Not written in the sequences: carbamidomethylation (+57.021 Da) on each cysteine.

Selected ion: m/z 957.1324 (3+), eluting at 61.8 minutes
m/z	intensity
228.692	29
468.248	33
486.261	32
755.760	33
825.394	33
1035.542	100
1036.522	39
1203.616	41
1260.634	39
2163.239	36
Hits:
1) VGDTLPAATFM(ox)TSTAEGPAPISTDDIFK - weak, 60%
Measured neutral mass: 2868.375 Da
Explained peaks:
y7+ 825.394
y9+ 1035.542
y11+ 1203.616
y12+ 1260.634
b5+ 486.261
b5-H2O+ 468.248

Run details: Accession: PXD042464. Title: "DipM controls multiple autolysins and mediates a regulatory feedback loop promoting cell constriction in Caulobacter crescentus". Sample source (organism): Caulobacter vibrioides. The protease used was trypsin. Instrument: Q Exactive Plus (fragmentation by HCD).